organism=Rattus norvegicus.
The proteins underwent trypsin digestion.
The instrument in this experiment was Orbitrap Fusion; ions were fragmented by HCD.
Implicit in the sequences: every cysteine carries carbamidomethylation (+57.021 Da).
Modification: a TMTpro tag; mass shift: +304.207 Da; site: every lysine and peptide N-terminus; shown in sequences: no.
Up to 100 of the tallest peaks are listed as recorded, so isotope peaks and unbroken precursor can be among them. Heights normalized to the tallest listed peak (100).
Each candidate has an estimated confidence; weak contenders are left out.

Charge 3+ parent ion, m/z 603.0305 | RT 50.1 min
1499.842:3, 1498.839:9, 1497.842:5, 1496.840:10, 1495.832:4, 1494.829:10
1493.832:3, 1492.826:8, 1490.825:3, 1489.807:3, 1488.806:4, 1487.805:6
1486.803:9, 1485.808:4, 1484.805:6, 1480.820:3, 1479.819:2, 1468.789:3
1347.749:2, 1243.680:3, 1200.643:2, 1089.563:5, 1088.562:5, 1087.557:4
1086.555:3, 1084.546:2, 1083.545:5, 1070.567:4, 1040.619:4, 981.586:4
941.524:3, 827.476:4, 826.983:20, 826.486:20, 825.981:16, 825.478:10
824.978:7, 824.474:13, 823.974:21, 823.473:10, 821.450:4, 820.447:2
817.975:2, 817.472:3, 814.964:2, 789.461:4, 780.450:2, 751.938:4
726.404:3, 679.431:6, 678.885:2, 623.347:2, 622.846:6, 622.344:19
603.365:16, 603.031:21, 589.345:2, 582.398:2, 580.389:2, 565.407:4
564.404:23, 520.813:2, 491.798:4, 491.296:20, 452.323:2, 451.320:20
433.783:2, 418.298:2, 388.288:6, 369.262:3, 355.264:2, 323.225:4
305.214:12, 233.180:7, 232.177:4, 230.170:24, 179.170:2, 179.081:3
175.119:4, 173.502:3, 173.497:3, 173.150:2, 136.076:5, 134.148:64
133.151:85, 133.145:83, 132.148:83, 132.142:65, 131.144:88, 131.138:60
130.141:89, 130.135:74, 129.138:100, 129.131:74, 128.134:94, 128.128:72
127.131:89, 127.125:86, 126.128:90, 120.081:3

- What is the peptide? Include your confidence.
  - KEDFDLK (prob. 0.99)

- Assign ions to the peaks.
  reporter	129.138
reporter	128.134
reporter	126.128
reporter	130.141
reporter	127.131
reporter	131.144
reporter	127.125
reporter	133.151
reporter	132.148
reporter	133.145
reporter	129.131
reporter	130.135
reporter	128.128
reporter	132.142
reporter	134.148
reporter	131.138
y2	564.404
parent+++	603.031
y1	451.320
b3++	491.296
b5++	622.344
parent+++ isotope	603.365
whole tag	305.214
b5++ isotope	622.846
y3	679.431
b3	981.586
b3++ isotope	491.798
y2 isotope	565.407
y6	1070.567
b5	1243.680
b1++	369.262
y5	941.524
F immonium	120.081
b6++	678.885
y1 isotope	452.323
b2++	433.783
b5++ 2nd isotope	623.347

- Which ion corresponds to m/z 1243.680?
  Identity of m/z 1243.680: b5 - the first 5 residues (KEDFD), charge 1+.

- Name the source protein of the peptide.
  Pleckstrin homology-like domain family B member 1 (Phldb1, Q63312), residues 695 to 701.

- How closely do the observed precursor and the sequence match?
  m/z calculated: 603.0309. Resulting error: -0.7 ppm.

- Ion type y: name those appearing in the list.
  y1, y2, y3, y5 and y6.